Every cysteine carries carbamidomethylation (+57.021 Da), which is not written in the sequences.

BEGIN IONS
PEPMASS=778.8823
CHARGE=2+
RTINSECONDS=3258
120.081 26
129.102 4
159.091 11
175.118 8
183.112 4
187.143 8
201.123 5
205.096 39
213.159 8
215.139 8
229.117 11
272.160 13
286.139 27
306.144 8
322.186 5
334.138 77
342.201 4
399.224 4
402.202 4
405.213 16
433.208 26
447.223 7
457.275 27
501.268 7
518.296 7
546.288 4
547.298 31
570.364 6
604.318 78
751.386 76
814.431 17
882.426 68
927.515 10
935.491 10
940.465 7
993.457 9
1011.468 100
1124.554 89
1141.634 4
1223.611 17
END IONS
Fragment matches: 120.081 (F immonium), 175.118 (y1), 201.123 (internal EV-CO), 205.096 (b2), 213.159 (internal VL), 229.117 (internal EV), 286.139 (internal GEV), 306.144 (a3), 322.186 (y2), 334.138 (b3), 342.201 (internal EVL), 399.224 (internal GEVL), 405.213 (a4), 433.208 (b4), 518.296 (a5), 546.288 (b5), 547.298 (y4), 604.318 (y5), 751.386 (y6), 882.426 (y7), 993.457 (y8-H2O), 1011.468 (y8), 1124.554 (y9), 1223.611 (y10)
Proposed sequence: FGEVLEMFGPQFR, probability 99%
PTMs: none; Error: +0.5 ppm; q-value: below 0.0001; Protein match: PCI domain-containing protein (NEZAVI_LOCUS4335, A0A9P0EEZ2); Position in protein: 328-340; Taxon: Nezara viridula; Measured neutral mass: 1555.750 Da; Stretches of unproven order: F1-G2, P10-Q11

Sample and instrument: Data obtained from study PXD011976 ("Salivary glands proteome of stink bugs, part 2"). Organism(s): Nezara viridula. The sample: material: salivary glands; sex and stage: mature female; extract: soluble protein extract, trypsin digest. Digest: trypsin. Acquired on Q Exactive Plus.